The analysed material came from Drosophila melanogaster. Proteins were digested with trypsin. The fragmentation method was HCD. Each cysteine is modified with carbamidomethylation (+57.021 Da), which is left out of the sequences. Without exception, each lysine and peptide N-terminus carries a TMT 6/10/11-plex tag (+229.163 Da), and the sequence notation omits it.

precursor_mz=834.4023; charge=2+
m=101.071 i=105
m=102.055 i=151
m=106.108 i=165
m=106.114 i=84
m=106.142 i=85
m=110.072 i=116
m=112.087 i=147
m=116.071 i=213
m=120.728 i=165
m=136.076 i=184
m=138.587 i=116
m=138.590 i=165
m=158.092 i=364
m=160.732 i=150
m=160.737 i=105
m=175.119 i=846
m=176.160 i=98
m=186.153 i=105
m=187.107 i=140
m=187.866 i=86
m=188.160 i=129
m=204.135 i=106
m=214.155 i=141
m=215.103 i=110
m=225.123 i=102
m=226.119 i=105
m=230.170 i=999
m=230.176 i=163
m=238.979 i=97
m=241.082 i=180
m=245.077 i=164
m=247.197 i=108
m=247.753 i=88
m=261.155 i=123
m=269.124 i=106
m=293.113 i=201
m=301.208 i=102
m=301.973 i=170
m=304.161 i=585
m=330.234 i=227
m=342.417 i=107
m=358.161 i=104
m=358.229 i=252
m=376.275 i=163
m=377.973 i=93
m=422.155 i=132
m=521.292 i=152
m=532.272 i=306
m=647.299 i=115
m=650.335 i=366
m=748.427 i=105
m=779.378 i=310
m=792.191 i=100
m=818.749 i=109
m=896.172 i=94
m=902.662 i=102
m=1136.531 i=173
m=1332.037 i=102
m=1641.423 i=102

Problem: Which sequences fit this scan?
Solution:
1. QYEEIEDVEER (0.99)

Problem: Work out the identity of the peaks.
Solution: 101.071 Imm-Q, 102.055 Imm-E, 112.087 Imm-R-NH3, 136.076 Imm-Y, 158.092 y1-NH3, 175.119 y1, 230.170 cleaved tag, 304.161 y2, 330.234 a1, 358.161 IED internal, 358.229 b1, 422.155 YEE internal, 521.292 b2, 532.272 y4, 647.299 y5, 650.335 b3, 779.378 b4, 1136.531 b7

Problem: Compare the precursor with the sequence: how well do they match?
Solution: m/z calculated: 834.4017. Resulting error: +0.7 ppm.

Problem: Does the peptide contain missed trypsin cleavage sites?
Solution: Zero.

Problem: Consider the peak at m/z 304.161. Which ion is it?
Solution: The annotation at m/z 304.161 is y2, which stands for the last 2 residues (ER), charge 1+.